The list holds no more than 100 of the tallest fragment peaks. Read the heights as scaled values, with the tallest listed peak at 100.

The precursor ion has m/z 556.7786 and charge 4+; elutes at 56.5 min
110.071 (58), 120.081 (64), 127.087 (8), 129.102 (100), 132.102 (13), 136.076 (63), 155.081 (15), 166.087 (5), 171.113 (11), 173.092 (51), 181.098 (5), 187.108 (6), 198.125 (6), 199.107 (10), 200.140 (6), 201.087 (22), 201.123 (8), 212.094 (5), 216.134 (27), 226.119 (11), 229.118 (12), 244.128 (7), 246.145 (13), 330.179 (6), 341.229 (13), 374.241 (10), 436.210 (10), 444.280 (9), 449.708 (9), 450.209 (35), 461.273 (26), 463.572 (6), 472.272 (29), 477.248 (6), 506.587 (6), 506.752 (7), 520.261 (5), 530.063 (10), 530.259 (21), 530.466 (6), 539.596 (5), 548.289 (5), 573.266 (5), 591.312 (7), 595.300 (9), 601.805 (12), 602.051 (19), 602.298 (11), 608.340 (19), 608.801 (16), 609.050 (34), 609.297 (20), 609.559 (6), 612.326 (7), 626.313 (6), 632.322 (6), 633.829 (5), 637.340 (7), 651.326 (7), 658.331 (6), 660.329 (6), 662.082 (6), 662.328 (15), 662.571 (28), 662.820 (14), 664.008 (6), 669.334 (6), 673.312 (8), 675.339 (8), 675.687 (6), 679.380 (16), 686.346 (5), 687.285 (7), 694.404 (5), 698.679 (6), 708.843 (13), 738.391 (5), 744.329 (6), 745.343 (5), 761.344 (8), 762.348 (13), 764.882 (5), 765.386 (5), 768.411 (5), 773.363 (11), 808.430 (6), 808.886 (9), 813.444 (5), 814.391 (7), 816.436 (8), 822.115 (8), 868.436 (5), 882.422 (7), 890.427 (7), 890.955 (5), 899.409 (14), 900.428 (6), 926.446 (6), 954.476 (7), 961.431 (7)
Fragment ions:
| m/z | ion |
|---|---|
| 132.102 | y1 +L |
| 246.145 | y2 +N |
| 374.241 | y3 +K |
| 461.273 | y4 +S |
| 608.340 | y5 +F |
| 679.380 | y6 +A |
| 808.430 | y7 +E |
| 890.955 | y14^2 |
| 675.339 | y16^3 +DK |
| 201.087 | b2 +AE |
| 687.285 | b6 |
| 708.843 | b11^2 |
| 773.363 | b12^2 +E |
| 808.886 | b13^2 +A |
| 539.596 | b13^3 |
| 882.422 | b14^2 +F |
| 660.329 | b16^3 +SK |
| 229.118 | y2-NH3 |
| 591.312 | y5-NH3 |
| 477.248 | y8-H2O^2 |
| 961.431 | b8-NH3 |
| 173.092 | a2 |
| 330.179 | int SKN |
| 120.081 | imm(F) |
| 136.076 | imm(Y) |
Best candidate: AEDKENYKKFYEAFSKNL (99%)
Calculated monoisotopic mass: 2223.0848 Da; Precursor error: +0.2 ppm; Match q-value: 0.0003; Organism: Homo sapiens

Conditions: The study covers Escherichia coli and Homo sapiens. Recorded for this sample: strain: A549; material: cells. These are peptides measured without any protease digest. Note that the data were acquired on Orbitrap Exploris 480 with HCD fragmentation.